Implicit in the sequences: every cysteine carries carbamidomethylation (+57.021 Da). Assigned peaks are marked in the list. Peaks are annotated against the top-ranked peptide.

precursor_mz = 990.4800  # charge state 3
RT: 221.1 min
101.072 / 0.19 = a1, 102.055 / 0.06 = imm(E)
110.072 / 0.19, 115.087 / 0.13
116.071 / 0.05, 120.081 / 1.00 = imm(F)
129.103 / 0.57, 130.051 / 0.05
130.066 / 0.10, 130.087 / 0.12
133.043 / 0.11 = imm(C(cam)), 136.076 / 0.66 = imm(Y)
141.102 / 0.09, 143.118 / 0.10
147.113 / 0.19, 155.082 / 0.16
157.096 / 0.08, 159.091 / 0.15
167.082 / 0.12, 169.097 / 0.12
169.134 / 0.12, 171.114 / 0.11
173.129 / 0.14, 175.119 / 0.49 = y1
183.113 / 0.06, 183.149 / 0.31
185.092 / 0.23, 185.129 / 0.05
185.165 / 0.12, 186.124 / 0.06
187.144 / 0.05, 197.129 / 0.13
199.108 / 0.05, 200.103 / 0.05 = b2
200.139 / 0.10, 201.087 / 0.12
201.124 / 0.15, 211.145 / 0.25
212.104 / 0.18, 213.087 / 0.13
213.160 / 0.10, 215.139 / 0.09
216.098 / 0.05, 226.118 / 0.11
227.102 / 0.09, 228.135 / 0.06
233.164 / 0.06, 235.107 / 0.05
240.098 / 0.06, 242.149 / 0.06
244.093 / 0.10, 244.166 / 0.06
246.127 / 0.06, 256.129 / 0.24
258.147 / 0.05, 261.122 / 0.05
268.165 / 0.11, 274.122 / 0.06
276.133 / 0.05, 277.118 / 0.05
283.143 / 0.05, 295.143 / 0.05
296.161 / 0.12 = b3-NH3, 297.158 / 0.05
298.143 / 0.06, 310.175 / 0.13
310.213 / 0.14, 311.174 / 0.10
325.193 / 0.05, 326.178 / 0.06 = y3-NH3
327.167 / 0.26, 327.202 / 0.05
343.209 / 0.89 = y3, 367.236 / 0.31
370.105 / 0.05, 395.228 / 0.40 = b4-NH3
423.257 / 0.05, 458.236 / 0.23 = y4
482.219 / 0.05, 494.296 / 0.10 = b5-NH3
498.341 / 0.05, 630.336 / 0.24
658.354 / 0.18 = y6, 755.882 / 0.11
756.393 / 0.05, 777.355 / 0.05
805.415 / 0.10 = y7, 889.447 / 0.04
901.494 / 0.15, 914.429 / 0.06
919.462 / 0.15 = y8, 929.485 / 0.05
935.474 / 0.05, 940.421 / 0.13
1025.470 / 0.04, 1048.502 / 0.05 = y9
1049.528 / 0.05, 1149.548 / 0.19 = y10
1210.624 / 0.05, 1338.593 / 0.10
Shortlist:
#1 QALVVGKPSPYMFECITENFSIDPAR	fairly high
Mods: only the fixed ones; Backbone bonds with an ion: 9 of 25; Residues whose order the peaks leave open: Q1-A2, L3-I16, S21-I22, P24-A25

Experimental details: Origin (species): Homo sapiens. Peptides were generated by digestion with trypsin. The fragmentation method was HCD.